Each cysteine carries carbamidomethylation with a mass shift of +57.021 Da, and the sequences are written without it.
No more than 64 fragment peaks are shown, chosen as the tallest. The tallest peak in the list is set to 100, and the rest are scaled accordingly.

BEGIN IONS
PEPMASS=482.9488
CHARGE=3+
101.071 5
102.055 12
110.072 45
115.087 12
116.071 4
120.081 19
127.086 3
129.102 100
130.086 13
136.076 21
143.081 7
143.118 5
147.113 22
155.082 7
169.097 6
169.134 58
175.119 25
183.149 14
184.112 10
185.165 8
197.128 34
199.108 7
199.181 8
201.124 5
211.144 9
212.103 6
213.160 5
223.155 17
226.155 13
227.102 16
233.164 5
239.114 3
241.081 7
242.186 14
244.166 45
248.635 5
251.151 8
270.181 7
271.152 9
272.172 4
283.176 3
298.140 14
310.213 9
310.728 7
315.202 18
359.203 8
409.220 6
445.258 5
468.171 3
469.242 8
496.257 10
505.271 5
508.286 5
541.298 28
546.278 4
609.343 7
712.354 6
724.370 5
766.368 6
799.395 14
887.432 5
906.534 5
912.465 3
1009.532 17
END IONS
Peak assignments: 147.113 [y1], 244.166 [y2], 315.202 [y3], 541.298 [y5], 271.152 [y5^2], 712.354 [y7], 799.395 [y8], 1009.532 [y10], 505.271 [y10^2], 197.128 [b2], 310.213 [b3], 906.534 [b9], 129.102 [y1-18], 130.086 [y1-17], 226.155 [y2-18], 496.257 [y10-18^2], 211.144 [b4-17^2], 445.258 [b9-17^2], 169.134 [a2], 298.140 [internal-PEA], 469.242 [internal-PLSGN], 102.055 [immonium E]
Top hit: PVLKPLSGNPEAPK
P(correct): 0.99
Monoisotopic mass: 1445.8242 Da
Backbone bonds with an ion: 9 of 13
Protein: Ribosome biogenesis protein NOP53 (NCU05233, Q7S8H5)
Location: 2-15
Taxon: Neurospora crassa
Neutral mass: 1445.825 Da
Order not fixed by the main ion series: P1-V2, P5-L6, G8-N9, P10-E11

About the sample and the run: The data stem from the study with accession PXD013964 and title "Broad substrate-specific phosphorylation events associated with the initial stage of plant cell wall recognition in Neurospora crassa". Species sampled: Neurospora crassa. Mycelia lysed, reduced, alkylated, trypsin digested, C18 desalted; 200 µg peptides enriched for phosphopeptides by Fe3+-NTA IMAC; label-free LC-MS/MS on Q Exactive (HF) for global and phospho-proteome. Sample conditions: strain: FGSC 2489; genotype: wild type; medium: Vogel's salts, pre-grown on 2% sucrose; treatment: glucomannodextrins; dose: 2 mM; time: 2 minute. Protein cleavage by trypsin.